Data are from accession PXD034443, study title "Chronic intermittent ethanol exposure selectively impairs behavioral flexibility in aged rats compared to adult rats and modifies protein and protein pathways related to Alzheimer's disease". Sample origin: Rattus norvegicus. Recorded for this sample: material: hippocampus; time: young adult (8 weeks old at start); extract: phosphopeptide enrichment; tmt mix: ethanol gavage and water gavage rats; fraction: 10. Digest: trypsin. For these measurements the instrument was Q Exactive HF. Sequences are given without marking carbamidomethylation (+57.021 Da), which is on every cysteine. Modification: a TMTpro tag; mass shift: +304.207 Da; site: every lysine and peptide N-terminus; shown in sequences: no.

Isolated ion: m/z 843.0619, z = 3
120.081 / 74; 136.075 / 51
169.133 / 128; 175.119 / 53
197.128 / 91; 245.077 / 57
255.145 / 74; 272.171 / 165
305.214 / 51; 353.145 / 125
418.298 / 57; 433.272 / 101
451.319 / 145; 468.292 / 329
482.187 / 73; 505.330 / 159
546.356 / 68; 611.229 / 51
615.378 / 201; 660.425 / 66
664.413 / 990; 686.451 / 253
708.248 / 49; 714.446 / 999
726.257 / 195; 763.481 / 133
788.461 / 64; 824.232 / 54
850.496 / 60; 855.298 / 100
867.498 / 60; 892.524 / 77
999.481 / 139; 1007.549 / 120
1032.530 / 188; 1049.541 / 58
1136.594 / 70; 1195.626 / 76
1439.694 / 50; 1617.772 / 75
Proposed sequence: QLS(ph)VPAS(ph)DEEDEVPVPVPR (99%)
Monoisotopic mass: 2526.1617 Da | Precursor error: +0.9 ppm | Intensity explained: 65% | Bond coverage: 10 of 18 | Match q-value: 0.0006 | Protein: ATP-binding cassette sub-family F member 1 (Abcf1, Q6MG08) | Location: 103-121 | Organism: Rattus norvegicus | Precursor neutral mass: 2526.164 Da | Stretches of unproven order: S3-E9, P14-V15, P16-V17
Fragment annotation: [(169.13, "internal VP-CO"), (175.12, "y1"), (197.13, "internal VP"), (245.08, "internal DE"), (255.15, "y2-NH3"), (272.17, "y2"), (305.21, "whole tag"), (433.27, "b1"), (468.29, "y4"), (546.36, "b2"), (615.38, "b3-H3PO4"), (664.41, "y6"), (714.45, "b4-H3PO4"), (763.48, "y7"), (892.52, "y8"), (1007.55, "y9"), (1049.54, "b7-H3PO4"), (1136.59, "y10"), (1617.77, "y15-H3PO4")]